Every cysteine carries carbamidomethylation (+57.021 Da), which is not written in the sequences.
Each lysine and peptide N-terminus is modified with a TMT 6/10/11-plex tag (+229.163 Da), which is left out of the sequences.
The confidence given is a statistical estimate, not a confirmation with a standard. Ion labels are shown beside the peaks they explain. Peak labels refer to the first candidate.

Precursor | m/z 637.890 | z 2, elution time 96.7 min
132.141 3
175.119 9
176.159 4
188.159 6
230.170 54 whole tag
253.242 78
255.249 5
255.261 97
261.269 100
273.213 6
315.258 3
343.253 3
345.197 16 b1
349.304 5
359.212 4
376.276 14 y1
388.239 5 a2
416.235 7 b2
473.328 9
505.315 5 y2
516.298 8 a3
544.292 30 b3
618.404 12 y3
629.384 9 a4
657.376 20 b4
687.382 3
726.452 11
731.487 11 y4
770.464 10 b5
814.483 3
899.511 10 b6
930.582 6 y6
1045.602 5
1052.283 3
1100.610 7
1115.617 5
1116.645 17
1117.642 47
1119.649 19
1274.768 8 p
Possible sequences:
- DAQILEK | confident
Elemental formula: C51[13C]8H101N11[15N]2O17; Intensity explained: 33%; Order not shown by the fragments: none

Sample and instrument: Species of origin: Mytilus galloprovincialis. Sample details: run type: fraction series; material: gills; mixed conditions: control, solvent control (acetone) and TDCPP 10 µg/L at 7 and 28 days; extract: high pH reversed-phase peptide fraction; fraction: fraction 4. Proteins were digested with trypsin. Which instrument? LTQ Orbitrap Elite.